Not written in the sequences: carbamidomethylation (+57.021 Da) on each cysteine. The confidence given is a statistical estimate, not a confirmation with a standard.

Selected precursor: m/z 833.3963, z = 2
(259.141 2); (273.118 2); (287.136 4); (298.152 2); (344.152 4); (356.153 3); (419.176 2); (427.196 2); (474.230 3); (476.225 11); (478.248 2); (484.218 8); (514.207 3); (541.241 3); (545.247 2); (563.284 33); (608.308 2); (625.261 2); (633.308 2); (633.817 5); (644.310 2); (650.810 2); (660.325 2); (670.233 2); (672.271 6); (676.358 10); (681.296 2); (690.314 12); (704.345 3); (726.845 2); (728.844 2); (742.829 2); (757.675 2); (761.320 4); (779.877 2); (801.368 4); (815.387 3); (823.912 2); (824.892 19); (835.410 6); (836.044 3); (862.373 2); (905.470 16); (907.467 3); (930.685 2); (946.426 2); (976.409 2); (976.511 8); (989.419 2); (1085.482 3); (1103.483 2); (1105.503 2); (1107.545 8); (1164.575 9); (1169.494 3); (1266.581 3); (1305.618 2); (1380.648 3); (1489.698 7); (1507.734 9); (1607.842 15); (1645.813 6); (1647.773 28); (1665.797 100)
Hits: {"ASGAGGTGMATQISSQNK": "99%"}
PTMs: none
Elemental formula: C65H112N22O27S
Mass error: -0.5 ppm
Matched intensity: 60%
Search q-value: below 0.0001
Source protein: Aspartyl protease (SAMN05444388_101680, A0A1M5H383)
Organism: Flavobacterium johnsoniae
Residues whose order the peaks leave open: A1-S2, G3-A4, S14-K18
What each peak is:
(259.141 2) [a4]; (273.118 2) [int(SGAG)]; (287.136 4) [b4]; (298.152 2) [none]; (344.152 4) [b5]; (356.153 3) [none]; (419.176 2) [none]; (427.196 2) [none]; (474.230 3) [none]; (476.225 11) [none]; (478.248 2) [none]; (484.218 8) [b7-H2O]; (514.207 3) [none]; (541.241 3) [b8-H2O]; (545.247 2) [none]; (563.284 33) [y5]; (608.308 2) [none]; (625.261 2) [none]; (633.308 2) [y12²⁺]; (633.817 5) [none]; (644.310 2) [none]; (650.810 2) [none]; (660.325 2) [none]; (670.233 2) [none]; (672.271 6) [b9-H2O]; (676.358 10) [y6]; (681.296 2) [none]; (690.314 12) [none]; (704.345 3) [none]; (726.845 2) [none]; (728.844 2) [none]; (742.829 2) [none]; (757.675 2) [none]; (761.320 4) [b10]; (779.877 2) [none]; (801.368 4) [none]; (815.387 3) [none]; (823.912 2) [none]; (824.892 19) [precursor-NH3²⁺]; (835.410 6) [none]; (836.044 3) [none]; (862.373 2) [b11]; (905.470 16) [y8]; (907.467 3) [none]; (930.685 2) [none]; (946.426 2) [none]; (976.409 2) [none]; (976.511 8) [y9]; (989.419 2) [none]; (1085.482 3) [none]; (1103.483 2) [none]; (1105.503 2) [none]; (1107.545 8) [y10]; (1164.575 9) [y11]; (1169.494 3) [none]; (1266.581 3) [none]; (1305.618 2) [y13-NH3]; (1380.648 3) [none]; (1489.698 7) [y16-H2O]; (1507.734 9) [y16]; (1607.842 15) [none]; (1645.813 6) [none]; (1647.773 28) [none]; (1665.797 100) [precursor]

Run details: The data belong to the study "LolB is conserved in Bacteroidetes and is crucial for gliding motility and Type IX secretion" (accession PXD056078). The material is from Flavobacterium johnsoniae. Proteins were cut into peptides with trypsin. The peptides were measured on timsTOF Pro.